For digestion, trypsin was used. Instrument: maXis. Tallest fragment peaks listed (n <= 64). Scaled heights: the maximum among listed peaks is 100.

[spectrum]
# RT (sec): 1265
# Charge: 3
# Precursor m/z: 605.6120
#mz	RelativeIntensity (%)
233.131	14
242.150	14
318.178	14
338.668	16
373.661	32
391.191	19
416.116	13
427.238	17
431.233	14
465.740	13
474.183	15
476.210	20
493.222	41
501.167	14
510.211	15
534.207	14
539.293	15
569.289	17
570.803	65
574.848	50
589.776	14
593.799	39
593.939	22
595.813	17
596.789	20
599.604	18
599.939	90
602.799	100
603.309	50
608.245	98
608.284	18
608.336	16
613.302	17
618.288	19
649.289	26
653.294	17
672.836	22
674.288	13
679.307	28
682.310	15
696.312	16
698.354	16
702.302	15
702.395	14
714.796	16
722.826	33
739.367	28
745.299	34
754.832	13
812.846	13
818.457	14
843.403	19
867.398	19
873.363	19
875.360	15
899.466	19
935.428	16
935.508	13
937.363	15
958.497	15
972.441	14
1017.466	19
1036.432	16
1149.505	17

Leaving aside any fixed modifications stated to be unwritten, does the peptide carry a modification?
Yes: carbamidomethylation on C14.

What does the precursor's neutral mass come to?
1813.814 Da = 3 × (m/z − 1.00728).

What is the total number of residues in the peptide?
Length: 15 residues.

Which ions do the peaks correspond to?
  493.22 y4
  510.21 y8-NH3 2+
  599.60 parent-H2O 3+
  599.94 parent-NH3 3+
  608.25 y5
  649.29 b6-NH3
  653.29 b11-NH3 2+
  679.31 y11 2+
  696.31 b12-H2O 2+
  722.83 y12 2+
  745.30 y6
  873.36 y7
  1036.43 y8
  1149.51 y9

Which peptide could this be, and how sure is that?
QELSHALYQHDSAC(cam)R
Assignment confidence: 99%

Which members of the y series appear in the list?
y4, y5, y6, y7, y8, y9, y11 and y12.

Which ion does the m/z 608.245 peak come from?
m/z 608.245: y5, the last 5 residues (DSACR), charge 1+.

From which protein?
Pre-mRNA-processing factor 19 homolog 2 (PRP19B, O22785), residues 99 to 113; it is shared, with other genes numbering 2.